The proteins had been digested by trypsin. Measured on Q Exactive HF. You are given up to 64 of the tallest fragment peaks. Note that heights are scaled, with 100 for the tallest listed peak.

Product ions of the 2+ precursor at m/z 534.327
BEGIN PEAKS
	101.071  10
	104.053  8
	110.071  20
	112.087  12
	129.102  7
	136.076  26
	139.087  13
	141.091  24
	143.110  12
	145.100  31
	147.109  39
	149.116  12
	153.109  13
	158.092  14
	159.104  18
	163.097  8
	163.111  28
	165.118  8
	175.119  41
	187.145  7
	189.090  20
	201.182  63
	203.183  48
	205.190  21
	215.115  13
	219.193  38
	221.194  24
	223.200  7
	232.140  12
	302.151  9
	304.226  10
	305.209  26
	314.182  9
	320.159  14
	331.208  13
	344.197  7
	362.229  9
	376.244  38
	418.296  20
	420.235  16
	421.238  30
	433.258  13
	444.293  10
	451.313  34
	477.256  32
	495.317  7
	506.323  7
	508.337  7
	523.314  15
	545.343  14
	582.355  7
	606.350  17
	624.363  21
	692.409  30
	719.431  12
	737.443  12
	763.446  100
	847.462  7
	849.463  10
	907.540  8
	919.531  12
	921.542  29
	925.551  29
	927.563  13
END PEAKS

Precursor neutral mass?
Applying (m/z − 1.00728) × 2 yields 1066.639 Da.

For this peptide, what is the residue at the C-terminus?
R, arginine.

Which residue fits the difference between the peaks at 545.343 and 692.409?
Observed 147.066, residue mass 147.068, matched to phenylalanine (F).

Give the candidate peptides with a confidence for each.
[+304.2054]-AFTLVGR (0.99)

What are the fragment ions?
* 175.119 = y1
* 376.244 = b1
* 692.409 = y6
* 624.363 = b3
* 606.350 = b3-H2O
* 523.314 = b2
* 158.092 = y1-NH3
* 545.343 = y5
* 215.115 = y2-NH3
* 331.208 = y3
* 737.443 = b4
* 112.087 = Imm-R-NH3
* 232.140 = y2
* 719.431 = b4-H2O
* 444.293 = y4
* 314.182 = y3-NH3
* 495.317 = a2

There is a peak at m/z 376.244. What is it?
The ion observed at m/z 376.244 is b1. It represents the first residue (A), charge 1+.